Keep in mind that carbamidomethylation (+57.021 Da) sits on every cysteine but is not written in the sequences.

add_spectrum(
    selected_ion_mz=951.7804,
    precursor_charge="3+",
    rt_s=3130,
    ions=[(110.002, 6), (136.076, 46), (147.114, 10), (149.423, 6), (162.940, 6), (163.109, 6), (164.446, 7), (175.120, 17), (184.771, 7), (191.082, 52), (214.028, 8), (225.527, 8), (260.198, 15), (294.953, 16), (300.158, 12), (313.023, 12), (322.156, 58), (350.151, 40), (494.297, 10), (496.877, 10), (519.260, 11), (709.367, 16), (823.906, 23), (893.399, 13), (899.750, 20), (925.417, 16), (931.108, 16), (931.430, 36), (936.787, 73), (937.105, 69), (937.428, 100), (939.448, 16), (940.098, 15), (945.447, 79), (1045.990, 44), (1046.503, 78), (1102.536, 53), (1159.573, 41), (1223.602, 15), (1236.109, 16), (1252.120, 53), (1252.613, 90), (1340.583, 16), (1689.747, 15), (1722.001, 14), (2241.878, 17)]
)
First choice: YWGEIISQQYNFDRDNTEVAYLK picked at isotope +1 (low, 60%); or YWGEIISQQYNFDRDN[+0.9840]TEVAYLK (very low, 10%); or YWGEIISQQ[+0.9840]YNFDRDNTEVAYLK (very low, 5%); or YWGEIISQ[+0.9840]QYNFDRDNTEVAYLK (very low, 5%)
Organism: Homo sapiens; Precursor neutral mass: 2852.319 Da (M+1 peak)
Labelled peaks (first sequence): {"immonium Y": 136.076, "y1": 147.114, "y2": 260.198, "int. GEI": 300.158, "a2": 322.156, "b2": 350.151, "y4": 494.297, "prec-H2O³⁺": 945.447, "y17²⁺": 1045.990, "y18²⁺": 1102.536, "y20²⁺": 1223.602, "y21²⁺": 1252.120, "y21²⁺ 13C": 1252.613}

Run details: The sample material stems from Homo sapiens. The proteins were cleaved with trypsin. Fragmentation by HCD.